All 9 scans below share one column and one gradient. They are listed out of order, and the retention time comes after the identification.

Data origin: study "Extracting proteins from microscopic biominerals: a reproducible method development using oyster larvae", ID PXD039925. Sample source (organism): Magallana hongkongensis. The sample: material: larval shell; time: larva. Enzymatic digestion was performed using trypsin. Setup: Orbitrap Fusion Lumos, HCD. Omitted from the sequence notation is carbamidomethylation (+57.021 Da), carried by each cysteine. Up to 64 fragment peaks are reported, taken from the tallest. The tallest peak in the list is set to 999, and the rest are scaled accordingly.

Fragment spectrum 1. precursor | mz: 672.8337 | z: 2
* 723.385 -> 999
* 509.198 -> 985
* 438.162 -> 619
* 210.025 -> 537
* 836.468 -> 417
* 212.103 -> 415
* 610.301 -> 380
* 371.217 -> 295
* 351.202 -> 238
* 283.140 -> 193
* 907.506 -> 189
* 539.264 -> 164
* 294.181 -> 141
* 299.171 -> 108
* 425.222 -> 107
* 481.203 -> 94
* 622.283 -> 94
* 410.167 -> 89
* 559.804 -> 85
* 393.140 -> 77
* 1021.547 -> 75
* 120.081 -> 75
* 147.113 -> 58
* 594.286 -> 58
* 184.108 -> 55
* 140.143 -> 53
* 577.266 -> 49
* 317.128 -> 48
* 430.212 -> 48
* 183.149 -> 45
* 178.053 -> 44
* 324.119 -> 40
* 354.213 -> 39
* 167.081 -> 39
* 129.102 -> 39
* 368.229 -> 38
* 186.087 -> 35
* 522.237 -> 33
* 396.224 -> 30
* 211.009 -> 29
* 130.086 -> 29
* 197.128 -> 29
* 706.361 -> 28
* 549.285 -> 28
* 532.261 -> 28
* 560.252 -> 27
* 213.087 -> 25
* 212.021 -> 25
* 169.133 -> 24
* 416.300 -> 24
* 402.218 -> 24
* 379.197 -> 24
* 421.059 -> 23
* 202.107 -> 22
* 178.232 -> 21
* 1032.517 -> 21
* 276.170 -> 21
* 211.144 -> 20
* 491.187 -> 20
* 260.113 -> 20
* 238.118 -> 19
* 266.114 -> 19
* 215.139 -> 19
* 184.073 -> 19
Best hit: (-17.03)-QDPNAILANMFK
Probability correct: 99%
What each peak is: 723.385 y6, 509.198 b5, 438.162 b4, 836.468 y7, 212.103 int. PN, 610.301 y5, 283.140 int. PNA, 907.506 y8, 539.264 y4, 294.181 y2, 299.171 int. NAI, 425.222 y3, 481.203 a5, 622.283 b6, 410.167 a4, 559.804 y10^2+, 1021.547 y9, 120.081 imm(F), 147.113 y1, 594.286 a6, 184.108 int. PN-CO, 317.128 int. ANM, 430.212 int. LANM, 324.119 b3, 129.102 y1-H2O, 186.087 int. NA, 522.237 y4-NH3, 396.224 int. PNAI, 130.086 y1-NH3, 706.361 y6-NH3, 213.087 int. DP, 276.170 y2-H2O, 491.187 b5-H2O
Recorded at 106.4 min

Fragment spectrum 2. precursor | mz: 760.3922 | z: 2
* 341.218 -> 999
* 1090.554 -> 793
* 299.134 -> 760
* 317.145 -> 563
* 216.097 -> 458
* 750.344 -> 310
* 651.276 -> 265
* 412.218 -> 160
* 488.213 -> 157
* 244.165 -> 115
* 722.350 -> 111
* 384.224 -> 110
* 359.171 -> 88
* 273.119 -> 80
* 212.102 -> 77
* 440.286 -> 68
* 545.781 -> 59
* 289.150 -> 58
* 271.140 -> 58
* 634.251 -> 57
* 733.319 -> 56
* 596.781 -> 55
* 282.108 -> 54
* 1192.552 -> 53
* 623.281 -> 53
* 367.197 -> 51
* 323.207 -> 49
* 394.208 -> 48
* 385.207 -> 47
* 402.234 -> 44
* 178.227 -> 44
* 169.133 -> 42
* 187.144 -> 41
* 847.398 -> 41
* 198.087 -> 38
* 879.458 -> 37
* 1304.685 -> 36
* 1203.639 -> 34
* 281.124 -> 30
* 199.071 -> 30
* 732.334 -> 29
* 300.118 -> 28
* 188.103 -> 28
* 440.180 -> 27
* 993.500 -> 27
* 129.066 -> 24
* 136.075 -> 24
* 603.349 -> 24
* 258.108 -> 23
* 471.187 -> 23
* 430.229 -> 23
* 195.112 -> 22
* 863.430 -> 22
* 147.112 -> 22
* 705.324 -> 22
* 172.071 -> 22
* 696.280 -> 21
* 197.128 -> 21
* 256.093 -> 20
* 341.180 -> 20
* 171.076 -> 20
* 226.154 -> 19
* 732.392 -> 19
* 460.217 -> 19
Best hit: TNTIPNFEYVPPK
Probability correct: 99%
What each peak is: 341.218 y3, 1090.554 y9, 299.134 b3-H2O, 317.145 b3, 216.097 b2, 750.344 int. PNFEYV, 651.276 int. PNFEY, 412.218 b4-H2O, 488.213 int. PNFE, 244.165 y2, 359.171 int. PNF, 212.102 int. PN, 440.286 y4, 545.781 y9^2+, 289.150 a3, 323.207 y3-H2O, 402.234 a4, 169.133 int. VP-CO, 198.087 b2-H2O, 879.458 y7, 1304.685 y11, 1203.639 y10, 199.071 b2-NH3, 300.118 b3-NH3, 188.103 a2, 440.180 int. FEY, 993.500 y8, 136.075 imm(Y), 603.349 y5, 430.229 b4, 195.112 int. PP, 147.112 y1, 197.128 int. VP, 226.154 y2-H2O, 732.392 y6
Recorded at 57.2 min

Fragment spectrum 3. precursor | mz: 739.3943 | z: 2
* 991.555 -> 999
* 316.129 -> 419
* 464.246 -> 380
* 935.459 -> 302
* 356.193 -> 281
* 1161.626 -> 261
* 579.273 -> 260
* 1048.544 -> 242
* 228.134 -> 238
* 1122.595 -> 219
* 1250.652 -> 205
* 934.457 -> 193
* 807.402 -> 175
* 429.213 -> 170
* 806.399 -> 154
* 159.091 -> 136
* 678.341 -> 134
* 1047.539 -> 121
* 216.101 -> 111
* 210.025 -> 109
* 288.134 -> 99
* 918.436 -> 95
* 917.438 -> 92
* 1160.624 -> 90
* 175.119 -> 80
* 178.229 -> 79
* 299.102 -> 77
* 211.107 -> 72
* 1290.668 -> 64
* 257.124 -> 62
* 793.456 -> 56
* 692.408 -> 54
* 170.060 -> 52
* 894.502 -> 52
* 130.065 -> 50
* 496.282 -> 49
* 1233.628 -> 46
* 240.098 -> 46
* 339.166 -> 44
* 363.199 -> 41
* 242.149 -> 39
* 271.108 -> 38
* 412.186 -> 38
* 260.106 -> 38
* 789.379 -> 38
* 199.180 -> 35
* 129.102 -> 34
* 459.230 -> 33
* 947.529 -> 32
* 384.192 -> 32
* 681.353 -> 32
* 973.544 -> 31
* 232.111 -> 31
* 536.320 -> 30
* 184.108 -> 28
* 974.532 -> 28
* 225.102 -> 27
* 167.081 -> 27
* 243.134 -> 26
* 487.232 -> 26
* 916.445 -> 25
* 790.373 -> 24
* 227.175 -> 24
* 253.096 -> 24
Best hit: VQQMPTTGVTLFR
Probability correct: 99%
What each peak is: 991.555 y9, 356.193 b3, 228.134 b2, 1122.595 y10, 1250.652 y11, 175.119 y1, 211.107 b2-NH3, 793.456 y7, 692.408 y6, 894.502 y8, 496.282 y9^2+, 1233.628 y11-NH3, 339.166 b3-NH3, 681.353 y12-NH3^2+, 973.544 y9-H2O, 536.320 y4, 974.532 y9-NH3, 487.232 b4
Likely co-fragmented peptide: WELLQQVDTSTR (2+), giving 316.129 b2, 363.199 y3, 429.213 b3, 464.246 y4, 579.273 y5, 678.341 y6, 806.399 y7, 934.457 y8, 1047.539 y9, 1160.624 y10
Recorded at 62.3 min

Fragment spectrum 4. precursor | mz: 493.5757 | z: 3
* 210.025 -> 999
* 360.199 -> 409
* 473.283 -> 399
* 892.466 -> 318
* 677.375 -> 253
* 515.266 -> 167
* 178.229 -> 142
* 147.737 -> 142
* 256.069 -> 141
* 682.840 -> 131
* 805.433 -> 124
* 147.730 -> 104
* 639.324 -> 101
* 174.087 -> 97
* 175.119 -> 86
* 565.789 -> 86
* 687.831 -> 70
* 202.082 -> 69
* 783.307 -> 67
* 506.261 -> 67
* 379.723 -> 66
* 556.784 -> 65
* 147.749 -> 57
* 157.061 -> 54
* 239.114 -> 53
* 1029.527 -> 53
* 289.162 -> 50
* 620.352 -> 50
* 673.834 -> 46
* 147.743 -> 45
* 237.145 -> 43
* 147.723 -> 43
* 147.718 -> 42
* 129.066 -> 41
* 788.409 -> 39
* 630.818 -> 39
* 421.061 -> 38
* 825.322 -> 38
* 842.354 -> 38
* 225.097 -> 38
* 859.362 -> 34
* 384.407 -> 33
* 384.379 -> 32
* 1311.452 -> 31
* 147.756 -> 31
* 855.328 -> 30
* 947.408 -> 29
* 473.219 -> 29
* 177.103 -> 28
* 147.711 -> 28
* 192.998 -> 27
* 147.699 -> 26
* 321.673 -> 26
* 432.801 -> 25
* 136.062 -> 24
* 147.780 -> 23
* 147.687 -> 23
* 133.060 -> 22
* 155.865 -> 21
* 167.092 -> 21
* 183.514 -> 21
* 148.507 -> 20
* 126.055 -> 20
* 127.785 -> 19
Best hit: NSFTHSQGFLANR
Probability correct: 99%
What each peak is: 360.199 y3, 473.283 y4, 892.466 y8, 677.375 y6, 515.266 y9^2+, 682.840 y12^2+, 805.433 y7, 639.324 y11^2+, 174.087 a2, 175.119 y1, 565.789 y10^2+, 202.082 b2, 506.261 y9-H2O^2+, 556.784 y10-H2O^2+, 239.114 int. TH, 1029.527 y9, 289.162 y2, 620.352 y5, 673.834 y12-H2O^2+, 237.145 y4^2+, 788.409 y7-NH3, 225.097 int. HS, 859.362 b8, 473.219 int. SFTH
Recorded at 28.2 min

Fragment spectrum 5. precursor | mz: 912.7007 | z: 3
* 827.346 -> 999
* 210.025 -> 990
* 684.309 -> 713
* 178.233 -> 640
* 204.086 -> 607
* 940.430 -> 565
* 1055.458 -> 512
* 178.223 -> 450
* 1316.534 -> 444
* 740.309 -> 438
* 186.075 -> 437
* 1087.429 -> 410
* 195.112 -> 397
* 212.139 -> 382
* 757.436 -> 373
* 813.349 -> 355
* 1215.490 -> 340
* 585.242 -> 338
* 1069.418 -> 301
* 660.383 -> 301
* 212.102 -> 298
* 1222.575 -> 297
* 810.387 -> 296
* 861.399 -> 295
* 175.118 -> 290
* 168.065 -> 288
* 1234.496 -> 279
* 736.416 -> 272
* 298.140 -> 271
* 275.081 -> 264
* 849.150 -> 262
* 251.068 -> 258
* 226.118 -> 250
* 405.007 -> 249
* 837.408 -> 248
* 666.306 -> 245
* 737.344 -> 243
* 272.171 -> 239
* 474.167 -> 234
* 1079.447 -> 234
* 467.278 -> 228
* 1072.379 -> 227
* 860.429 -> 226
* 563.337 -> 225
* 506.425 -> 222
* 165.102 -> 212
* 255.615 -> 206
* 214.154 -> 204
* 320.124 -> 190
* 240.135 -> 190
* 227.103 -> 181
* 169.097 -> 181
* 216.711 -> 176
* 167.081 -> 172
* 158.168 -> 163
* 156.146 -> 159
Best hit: HSCSIVECNFGETCDLSYQNCR
Probability correct: 99%
What each peak is: 827.346 y6, 684.309 b6, 940.430 y7, 1055.458 y8, 1316.534 y10, 740.309 y5, 1087.429 b9, 813.349 b7, 1215.490 y9, 585.242 b5, 1069.418 b9-H2O, 175.118 y1, 1234.496 b10, 666.306 b6-H2O
Recorded at 50.6 min

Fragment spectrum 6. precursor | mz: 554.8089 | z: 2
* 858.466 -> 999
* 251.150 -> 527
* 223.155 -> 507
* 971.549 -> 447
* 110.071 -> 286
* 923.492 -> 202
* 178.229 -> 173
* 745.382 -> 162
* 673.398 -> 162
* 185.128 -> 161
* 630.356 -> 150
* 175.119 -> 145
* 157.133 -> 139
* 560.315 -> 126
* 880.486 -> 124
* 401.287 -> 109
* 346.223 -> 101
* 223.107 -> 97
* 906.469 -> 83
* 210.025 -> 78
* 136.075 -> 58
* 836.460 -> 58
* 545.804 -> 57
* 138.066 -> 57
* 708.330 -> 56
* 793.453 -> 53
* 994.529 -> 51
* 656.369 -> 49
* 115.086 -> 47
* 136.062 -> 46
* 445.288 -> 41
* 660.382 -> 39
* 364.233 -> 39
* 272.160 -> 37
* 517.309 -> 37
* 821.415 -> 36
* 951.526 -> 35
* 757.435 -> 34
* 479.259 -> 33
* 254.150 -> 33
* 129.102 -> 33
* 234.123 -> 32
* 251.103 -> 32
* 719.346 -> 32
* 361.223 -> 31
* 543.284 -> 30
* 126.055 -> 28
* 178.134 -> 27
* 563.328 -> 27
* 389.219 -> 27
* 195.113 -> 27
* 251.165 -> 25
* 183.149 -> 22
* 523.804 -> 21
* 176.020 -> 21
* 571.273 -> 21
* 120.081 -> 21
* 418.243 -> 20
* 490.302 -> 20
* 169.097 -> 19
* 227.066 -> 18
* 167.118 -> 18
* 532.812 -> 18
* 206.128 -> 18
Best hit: HLLDNDLIR
Probability correct: 99%
What each peak is: 858.466 y7, 251.150 b2, 223.155 a2, 971.549 y8, 110.071 imm(H), 745.382 y6, 630.356 y5, 175.119 y1, 401.287 y3, 346.223 b3-H2O, 545.804 p-H2O^2+, 708.330 b6, 364.233 b3, 821.415 b7, 479.259 b4
Recorded at 42.8 min

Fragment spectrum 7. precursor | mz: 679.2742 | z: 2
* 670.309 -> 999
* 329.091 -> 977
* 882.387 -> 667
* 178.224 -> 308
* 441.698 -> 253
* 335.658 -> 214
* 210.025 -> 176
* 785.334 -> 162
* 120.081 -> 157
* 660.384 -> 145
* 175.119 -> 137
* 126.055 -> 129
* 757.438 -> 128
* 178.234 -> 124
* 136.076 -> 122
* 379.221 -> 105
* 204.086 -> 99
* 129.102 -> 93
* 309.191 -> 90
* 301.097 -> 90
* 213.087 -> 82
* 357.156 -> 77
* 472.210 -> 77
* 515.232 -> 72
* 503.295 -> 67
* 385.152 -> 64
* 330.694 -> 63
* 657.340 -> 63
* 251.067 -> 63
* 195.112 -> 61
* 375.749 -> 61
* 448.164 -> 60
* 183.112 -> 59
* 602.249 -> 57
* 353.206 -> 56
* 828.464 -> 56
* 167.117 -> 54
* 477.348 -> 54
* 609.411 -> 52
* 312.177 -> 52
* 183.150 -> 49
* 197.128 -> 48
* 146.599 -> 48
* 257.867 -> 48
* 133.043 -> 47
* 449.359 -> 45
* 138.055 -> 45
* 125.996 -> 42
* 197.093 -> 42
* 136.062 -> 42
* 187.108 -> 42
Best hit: (-17.03)-QGCFPDPTCHR
Probability correct: 99%
What each peak is: 670.309 y5, 329.091 b3, 882.387 y7, 441.698 y7^2+, 335.658 y5^2+, 785.334 y6, 120.081 imm(F), 175.119 y1, 301.097 a3, 213.087 int. PD, 472.210 y3, 515.232 y8^2+, 312.177 y2, 133.043 imm(C(cam))
Recorded at 36.4 min

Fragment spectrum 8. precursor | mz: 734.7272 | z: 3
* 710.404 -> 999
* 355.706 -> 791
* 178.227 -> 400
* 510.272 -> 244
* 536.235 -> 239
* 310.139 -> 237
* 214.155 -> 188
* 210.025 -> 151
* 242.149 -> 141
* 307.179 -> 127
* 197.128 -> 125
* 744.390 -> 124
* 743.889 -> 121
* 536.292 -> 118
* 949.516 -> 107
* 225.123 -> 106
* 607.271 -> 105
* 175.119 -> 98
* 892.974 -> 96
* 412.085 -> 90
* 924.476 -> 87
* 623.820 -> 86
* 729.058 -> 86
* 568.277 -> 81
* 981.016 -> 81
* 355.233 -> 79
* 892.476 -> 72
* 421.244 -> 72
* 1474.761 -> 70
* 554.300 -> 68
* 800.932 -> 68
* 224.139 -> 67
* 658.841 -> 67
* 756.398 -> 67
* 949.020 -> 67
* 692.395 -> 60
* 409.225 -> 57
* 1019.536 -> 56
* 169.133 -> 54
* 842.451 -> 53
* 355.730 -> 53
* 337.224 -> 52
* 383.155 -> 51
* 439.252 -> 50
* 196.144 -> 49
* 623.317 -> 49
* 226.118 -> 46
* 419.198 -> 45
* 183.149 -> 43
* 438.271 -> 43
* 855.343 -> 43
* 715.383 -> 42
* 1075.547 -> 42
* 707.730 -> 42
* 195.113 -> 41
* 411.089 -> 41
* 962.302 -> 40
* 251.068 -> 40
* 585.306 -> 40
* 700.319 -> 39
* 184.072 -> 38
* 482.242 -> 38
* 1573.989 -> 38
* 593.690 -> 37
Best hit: QLITM(+15.99)LGLAPEPPDPPAGGRR
Probability correct: 99%
What each peak is: 710.404 y7, 355.706 y7^2+, 510.272 y10^2+, 536.235 int. PEPPD, 310.139 int. PPD, 214.155 a2, 242.149 b2, 307.179 y6^2+, 744.390 y15^2+ 13C, 743.889 y15^2+, 536.292 int. PPAGGR, 949.516 y19-CH4SO^2+ 13C, 225.123 b2-NH3, 175.119 y1, 892.974 y18-CH4SO^2+ 13C, 924.476 y18^2+, 729.058 p-NH3^3+, 981.016 y19^2+, 355.233 b3, 892.476 y18-CH4SO^2+, 1474.761 b14-H2O, 224.139 b2-H2O, 658.841 y13^2+, 756.398 b7-NH3, 949.020 y19-CH4SO^2+, 1019.536 y10, 337.224 b3-H2O, 439.252 b4-NH3, 623.317 y12^2+, 226.118 int. PAG, 419.198 int. TM(+15.99)LG, 438.271 b4-H2O, 715.383 y14^2+, 195.113 int. PP, 585.306 b5-H2O
Recorded at 74.1 min

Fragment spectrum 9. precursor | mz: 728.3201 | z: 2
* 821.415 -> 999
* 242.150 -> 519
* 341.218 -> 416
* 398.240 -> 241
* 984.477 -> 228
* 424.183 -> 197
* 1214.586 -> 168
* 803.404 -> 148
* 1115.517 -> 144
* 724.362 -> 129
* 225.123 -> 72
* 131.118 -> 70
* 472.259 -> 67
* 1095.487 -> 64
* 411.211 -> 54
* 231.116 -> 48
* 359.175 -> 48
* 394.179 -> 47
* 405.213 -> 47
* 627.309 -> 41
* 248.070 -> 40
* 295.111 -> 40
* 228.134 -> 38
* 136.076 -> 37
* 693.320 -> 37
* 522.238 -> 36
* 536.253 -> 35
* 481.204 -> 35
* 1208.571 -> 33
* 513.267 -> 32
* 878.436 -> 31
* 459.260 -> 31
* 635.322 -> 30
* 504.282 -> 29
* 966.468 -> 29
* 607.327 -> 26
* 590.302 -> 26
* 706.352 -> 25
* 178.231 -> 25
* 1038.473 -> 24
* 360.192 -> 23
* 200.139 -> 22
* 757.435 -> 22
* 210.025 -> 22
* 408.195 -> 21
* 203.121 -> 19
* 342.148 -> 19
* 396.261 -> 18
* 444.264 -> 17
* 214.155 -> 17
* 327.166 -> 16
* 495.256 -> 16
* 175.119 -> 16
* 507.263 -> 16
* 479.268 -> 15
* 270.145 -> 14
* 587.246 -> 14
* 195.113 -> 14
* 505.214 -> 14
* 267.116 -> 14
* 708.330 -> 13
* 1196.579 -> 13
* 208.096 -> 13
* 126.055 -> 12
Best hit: SCLGCGLQEEFR
Probability correct: 99%
What each peak is: 821.415 y6, 803.404 y6-H2O, 1095.487 y9, 411.211 y6^2+, 248.070 b2, 1208.571 y10, 878.436 y7, 1038.473 y8, 175.119 y1, 708.330 y5
Recorded at 46.3 min